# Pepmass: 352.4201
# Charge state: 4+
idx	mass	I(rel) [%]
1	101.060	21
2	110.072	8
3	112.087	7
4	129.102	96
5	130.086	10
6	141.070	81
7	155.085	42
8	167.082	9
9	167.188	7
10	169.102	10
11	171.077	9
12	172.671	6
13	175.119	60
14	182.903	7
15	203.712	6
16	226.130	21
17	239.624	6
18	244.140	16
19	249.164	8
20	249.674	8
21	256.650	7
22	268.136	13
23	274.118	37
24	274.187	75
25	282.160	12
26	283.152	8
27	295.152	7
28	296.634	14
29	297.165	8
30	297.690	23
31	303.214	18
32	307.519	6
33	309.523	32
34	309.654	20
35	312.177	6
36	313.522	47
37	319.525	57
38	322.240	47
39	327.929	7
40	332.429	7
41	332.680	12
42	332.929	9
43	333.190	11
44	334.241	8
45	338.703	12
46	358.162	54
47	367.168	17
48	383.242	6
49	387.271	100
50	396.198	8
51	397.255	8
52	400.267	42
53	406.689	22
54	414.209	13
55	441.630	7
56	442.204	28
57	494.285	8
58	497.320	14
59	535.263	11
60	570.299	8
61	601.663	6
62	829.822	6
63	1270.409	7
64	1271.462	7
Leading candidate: unknown
Precursor neutral mass: 1405.651 Da

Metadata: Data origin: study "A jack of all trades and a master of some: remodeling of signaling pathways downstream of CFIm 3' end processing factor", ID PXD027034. Organism of origin: Homo sapiens. Acquired on Q Exactive HF.